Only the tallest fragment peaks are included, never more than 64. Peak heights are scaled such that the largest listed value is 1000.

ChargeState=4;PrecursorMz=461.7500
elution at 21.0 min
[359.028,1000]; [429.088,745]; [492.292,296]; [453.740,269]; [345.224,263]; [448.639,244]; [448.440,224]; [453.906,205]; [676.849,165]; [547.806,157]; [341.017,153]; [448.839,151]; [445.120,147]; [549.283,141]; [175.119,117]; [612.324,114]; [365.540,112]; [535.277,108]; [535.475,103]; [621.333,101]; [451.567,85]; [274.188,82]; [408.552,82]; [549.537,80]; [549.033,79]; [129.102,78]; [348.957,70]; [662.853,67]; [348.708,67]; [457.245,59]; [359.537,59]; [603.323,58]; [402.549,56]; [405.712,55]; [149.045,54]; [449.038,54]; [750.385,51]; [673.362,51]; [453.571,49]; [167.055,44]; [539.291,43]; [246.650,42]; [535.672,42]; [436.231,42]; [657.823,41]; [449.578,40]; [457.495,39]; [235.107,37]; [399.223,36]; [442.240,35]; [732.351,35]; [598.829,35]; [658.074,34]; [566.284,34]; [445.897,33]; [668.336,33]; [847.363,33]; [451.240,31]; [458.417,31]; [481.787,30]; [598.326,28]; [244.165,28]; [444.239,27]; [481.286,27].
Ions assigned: 492.292 -> y4 | 345.224 -> y3 | 676.849 -> b11^2+ | 547.806 -> b9^2+ | 175.119 -> y1 | 612.324 -> b10^2+ | 365.540 -> b9^3+ | 621.333 -> y5 | 451.567 -> b11^3+ | 274.188 -> y2 | 408.552 -> b10^3+ | 457.245 -> precursor-18^4+ | 603.323 -> y5-18 | 750.385 -> y6 | 539.291 -> b9-17^2+ | 246.650 -> y4^2+ | 457.495 -> precursor-17^4+ | 668.336 -> b11-17^2+ | 481.787 -> b8-18^2+ isotope | 481.286 -> b8-18^2+
Shortlist:
1) RKPERKPSDEEFAVR, probability 90%
Formula: C79H130N26O25 | Calculated mass: 1842.9700 Da | Intensity explained: 28% | Cleavages seen: 6 of 14 | Source protein: Rho guanine nucleotide exchange factor 7 (Arhgef7, Q9ES28) | Protein positions: 666-680 | Organism: Mus musculus | Measured neutral mass: 1842.971 Da | Stretches of unproven order: R1-D9

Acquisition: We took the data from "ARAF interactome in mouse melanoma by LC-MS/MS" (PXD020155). The sample is from Mus musculus. The peptides result from digestion with trypsin. Instrument and fragmentation method: Q Exactive HF-X, HCD.